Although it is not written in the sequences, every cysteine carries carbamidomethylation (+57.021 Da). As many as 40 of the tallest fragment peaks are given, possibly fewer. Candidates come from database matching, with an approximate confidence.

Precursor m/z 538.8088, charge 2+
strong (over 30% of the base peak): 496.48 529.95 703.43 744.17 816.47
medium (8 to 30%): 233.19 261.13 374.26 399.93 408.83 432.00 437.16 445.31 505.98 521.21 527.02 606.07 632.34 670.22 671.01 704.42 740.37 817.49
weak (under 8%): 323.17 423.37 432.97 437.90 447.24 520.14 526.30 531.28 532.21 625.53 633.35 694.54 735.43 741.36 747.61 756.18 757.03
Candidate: FLIATDVAAR (90%)
Chemical formula: C49H81N13O14
Precursor error: +0.4 ppm
Share of listed intensity explained: 42%
Backbone bonds with an ion: 4 of 9
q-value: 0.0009
Annotated peaks: 233.19 a2; 261.13 b2; 374.26 b3; 399.93 y8-18^2+; 408.83 y8^2+; 445.31 b4; 529.95 parent-18^2+; 531.28 y5; 632.34 y6; 703.43 y7; 704.42 y7 isotope; 816.47 y8; 817.49 y8 isotope

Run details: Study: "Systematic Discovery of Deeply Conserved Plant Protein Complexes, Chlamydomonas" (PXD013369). The sample was prepared from Chlamydomonas reinhardtii. The sample: run type: fraction series; strain: UTEX 2337 (cell wall-less); material: whole cells; extract: nuclear extract (CelLytic PN kit); method: size exclusion fractionation (BioSep-SEC-s4000), Orbitrap Fusion; fraction: 27. Protein digestion was performed with trypsin. Expect fragment mass errors of up to 0.5 m/z.